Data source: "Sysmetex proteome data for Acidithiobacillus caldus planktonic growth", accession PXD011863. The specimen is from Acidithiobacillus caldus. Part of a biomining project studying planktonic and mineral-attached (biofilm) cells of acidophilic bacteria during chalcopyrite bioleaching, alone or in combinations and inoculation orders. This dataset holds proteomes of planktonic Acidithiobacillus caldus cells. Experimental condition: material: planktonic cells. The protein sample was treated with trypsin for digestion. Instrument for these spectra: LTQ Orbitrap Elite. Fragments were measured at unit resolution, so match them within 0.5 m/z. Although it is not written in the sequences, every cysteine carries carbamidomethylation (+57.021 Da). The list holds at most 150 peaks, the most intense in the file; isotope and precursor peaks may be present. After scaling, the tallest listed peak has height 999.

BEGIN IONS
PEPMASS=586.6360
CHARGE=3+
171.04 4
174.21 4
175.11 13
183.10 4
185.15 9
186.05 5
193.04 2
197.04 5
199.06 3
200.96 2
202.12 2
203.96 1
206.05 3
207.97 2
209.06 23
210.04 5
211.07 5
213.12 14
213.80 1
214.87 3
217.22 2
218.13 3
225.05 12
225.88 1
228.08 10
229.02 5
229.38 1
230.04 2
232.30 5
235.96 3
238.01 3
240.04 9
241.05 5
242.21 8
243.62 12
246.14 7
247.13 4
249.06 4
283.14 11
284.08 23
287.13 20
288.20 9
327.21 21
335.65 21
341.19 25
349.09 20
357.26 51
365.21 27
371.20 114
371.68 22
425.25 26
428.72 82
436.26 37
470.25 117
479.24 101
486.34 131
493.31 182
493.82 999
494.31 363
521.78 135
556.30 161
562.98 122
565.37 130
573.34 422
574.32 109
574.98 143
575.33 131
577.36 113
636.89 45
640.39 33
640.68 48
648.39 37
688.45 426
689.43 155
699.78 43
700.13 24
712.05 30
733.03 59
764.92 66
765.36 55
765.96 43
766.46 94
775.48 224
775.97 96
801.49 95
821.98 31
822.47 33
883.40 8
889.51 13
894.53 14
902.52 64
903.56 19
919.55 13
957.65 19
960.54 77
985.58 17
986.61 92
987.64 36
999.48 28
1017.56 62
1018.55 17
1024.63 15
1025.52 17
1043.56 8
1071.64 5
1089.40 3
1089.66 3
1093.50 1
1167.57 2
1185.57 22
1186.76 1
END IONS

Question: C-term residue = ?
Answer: R = arginine.

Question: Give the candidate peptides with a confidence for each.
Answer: {"AHNLHPADTLDSPTIR": "very high, 99%"}

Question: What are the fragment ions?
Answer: 486.34 -> y4+; 688.45 -> y6+; 801.49 -> y7+; 902.52 -> y8+; 1017.56 -> y9+; 775.48 -> y14++; 562.98 -> y15+++; 209.06 -> b2+; 436.26 -> b4+; 428.72 -> b8++; 479.24 -> b9++; 636.89 -> b12++; 766.46 -> y14-H2O++; 470.25 -> b9-H2O++; 371.20 -> b7++ or y3-H2O+; 556.30 -> b5-NH3+ or y5-NH3+; 573.34 -> y5+ or b5+; 689.43 -> y6+ isotope; 903.56 -> y8+ isotope; 1018.55 -> y9+ isotope

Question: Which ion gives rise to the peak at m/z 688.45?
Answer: What appears at m/z 688.45 is y6+, namely the last 6 residues (DSPTIR), charge 1+.

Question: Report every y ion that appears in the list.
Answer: y4, y6, y7, y8, y9, y14 and y15.

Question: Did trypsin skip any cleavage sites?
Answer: No missed cleavages.